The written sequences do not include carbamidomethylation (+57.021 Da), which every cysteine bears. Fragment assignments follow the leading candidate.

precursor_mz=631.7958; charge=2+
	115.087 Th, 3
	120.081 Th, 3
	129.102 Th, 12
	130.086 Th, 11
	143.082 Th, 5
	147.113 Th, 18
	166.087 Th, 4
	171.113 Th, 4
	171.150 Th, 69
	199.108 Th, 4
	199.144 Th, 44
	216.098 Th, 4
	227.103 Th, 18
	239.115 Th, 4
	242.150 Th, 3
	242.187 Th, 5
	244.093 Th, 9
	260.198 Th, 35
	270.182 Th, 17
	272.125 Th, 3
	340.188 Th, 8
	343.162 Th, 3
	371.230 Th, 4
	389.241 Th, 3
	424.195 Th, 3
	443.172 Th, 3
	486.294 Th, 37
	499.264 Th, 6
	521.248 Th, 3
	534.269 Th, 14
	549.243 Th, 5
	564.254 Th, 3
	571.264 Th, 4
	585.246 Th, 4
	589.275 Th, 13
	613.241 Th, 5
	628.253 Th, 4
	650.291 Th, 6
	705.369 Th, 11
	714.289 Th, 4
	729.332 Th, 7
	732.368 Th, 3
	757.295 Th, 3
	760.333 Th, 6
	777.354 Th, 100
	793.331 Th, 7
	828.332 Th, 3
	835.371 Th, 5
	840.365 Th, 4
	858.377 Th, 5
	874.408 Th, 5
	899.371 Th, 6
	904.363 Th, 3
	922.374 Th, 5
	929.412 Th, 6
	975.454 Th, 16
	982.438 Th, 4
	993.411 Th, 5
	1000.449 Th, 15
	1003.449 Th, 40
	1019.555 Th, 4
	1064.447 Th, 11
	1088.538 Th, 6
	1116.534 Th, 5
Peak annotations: y1 166.09, y5 589.28, y7 793.33, y8 922.37, y9 993.41, y10 1064.45, b2 199.14, b3 270.18, y5-H2O 571.26, y7-CH4SO 729.33, y8-CH4SO 858.38, y8-H2O 904.36, y9-CH4SO 929.41, y10-CH4SO 1000.45, a2 171.15, a3 242.19, int(VAA) 242.15, int(AAE) 272.13, int(HTGQ) 424.20, int(GM[+15.9949]HT) 443.17, imm(F) 120.08
Hits:
* VVAAEGM[+15.9949]HTGQF, probability 99%
Theoretical neutral mass: 1261.5761 Da | Error: +0.7 ppm | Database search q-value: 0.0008 | Source protein: Large ribosomal subunit protein uL2 (rpl-8, Q9XVF7) | Protein's organism: Caenorhabditis elegans | Precursor neutral mass: 1261.577 Da | Order not shown by the fragments: G6-M7, H8-Q11

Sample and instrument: The sample was sourced from Caenorhabditis elegans. Recorded for this sample: strain: syp-4::ha(ie29); gfp::cosa-1(meIs8); genotype: HA-tagged SYP-4, GFP-tagged COSA-1; material: meiotic nuclei from germline; time: young adult (48 hours after L1); medium: peptone-enriched nematode growth medium with E. coli OP50; treatment: bait: anti-HA antibody (SYP-4::HA); extract: anti-HA immunoprecipitation, in-gel digestion. Proteolytic enzyme: chymotrypsin.